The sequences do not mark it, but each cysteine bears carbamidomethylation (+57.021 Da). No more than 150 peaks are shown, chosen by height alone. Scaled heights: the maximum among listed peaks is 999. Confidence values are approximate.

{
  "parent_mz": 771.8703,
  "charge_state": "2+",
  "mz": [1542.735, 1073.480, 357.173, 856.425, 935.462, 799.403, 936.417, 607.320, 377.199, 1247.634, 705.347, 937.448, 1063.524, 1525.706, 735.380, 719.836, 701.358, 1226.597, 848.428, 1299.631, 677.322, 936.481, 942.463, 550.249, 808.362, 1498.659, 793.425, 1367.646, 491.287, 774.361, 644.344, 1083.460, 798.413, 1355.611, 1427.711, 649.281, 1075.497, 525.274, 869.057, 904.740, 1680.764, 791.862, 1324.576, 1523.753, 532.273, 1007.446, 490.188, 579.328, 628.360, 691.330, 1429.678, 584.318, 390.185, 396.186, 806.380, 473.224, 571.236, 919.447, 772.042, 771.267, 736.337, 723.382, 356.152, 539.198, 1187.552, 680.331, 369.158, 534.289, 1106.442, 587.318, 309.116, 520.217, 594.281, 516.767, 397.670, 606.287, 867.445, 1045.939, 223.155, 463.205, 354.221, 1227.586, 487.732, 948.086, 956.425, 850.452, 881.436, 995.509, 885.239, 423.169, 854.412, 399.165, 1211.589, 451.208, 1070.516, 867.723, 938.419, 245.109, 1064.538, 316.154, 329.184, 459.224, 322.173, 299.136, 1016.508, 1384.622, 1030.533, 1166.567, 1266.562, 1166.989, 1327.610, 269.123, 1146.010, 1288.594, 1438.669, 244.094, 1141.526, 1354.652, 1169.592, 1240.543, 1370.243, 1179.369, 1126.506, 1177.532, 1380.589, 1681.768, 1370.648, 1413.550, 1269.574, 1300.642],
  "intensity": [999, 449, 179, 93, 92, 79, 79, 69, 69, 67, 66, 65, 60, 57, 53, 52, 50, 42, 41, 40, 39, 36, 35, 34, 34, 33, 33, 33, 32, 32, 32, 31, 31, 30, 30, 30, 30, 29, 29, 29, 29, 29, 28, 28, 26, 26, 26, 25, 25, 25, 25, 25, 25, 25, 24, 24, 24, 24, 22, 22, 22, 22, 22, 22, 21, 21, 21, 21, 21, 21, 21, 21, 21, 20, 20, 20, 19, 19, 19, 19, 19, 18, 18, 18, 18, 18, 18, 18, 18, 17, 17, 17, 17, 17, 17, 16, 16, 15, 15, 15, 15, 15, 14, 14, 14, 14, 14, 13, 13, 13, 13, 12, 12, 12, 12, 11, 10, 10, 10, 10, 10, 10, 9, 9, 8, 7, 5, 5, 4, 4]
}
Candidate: DQLIHQMQEGTSR
Probability correct: 0.99
Mods: none | Elemental formula: C62H103N21O23S | Theoretical neutral mass: 1541.7256 Da | Error: +0.3 ppm | Matched intensity: 42% | Bonds covered: 7 of 12 | Protein match: Tektin-5 (Tekt5, G5E8A8) | Position in protein: 128-140 | Stretches of unproven order: Q8-R13
Fragment ions: 244.094 b2 | 329.184 a3 | 357.173 b3 | 579.328 a5 | 607.320 b5 | 677.322 y6 | 705.347 y12-H2O 2+ | 735.380 b6 | 808.362 y7 | 936.417 y8 | 1073.480 y9 | 1427.711 y12 | 1542.735 precursor

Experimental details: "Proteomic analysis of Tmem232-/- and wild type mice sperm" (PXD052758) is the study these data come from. The analysed material came from Mus musculus. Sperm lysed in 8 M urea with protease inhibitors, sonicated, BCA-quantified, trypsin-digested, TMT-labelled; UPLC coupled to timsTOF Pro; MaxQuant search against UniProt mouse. Sample conditions: material: sperm from caudal epididymis; time: 8 weeks old; multiplexed genotypes: Tmem232 knockout and wild type. The protease used was trypsin. Analysis was carried out on timsTOF Pro. Where isotope peaks gave a fragment's charge, it was converted to its singly charged m/z.